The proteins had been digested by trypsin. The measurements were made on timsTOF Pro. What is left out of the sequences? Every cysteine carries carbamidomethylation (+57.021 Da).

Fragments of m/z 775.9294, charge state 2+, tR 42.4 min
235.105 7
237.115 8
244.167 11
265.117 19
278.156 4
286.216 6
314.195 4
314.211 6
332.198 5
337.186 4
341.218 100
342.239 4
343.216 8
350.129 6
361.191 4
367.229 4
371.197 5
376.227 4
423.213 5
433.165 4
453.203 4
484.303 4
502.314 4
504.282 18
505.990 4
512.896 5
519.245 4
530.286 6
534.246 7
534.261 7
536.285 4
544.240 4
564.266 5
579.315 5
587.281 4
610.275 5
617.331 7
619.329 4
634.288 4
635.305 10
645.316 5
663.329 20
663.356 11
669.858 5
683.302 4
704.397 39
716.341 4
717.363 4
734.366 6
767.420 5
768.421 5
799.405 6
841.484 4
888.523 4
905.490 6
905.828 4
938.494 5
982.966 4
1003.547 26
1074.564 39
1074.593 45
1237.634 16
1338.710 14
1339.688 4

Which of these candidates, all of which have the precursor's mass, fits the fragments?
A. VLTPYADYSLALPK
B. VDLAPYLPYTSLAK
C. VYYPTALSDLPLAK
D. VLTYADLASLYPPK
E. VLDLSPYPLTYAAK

VLTYADLASLYPPK, labeled D. The number of matched b and y ions is 6 for A, 0 for B, 0 for C, 13 for D and 2 for E.

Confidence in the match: confident, 99%
Assignments: 244.17 y2 | 341.22 y3 | 504.28 y4 | 704.40 y6 | 888.52 y8 | 1003.55 y9 | 1074.59 y10 | 1237.63 y11 | 619.33 y11++ | 1338.71 y12 | 669.86 y12++ | 314.21 b3 | 663.33 b6 | 645.32 b6-H2O | 286.22 a3 | 767.42 p-NH3++ | 265.12 int. TY | 371.20 int. ADLA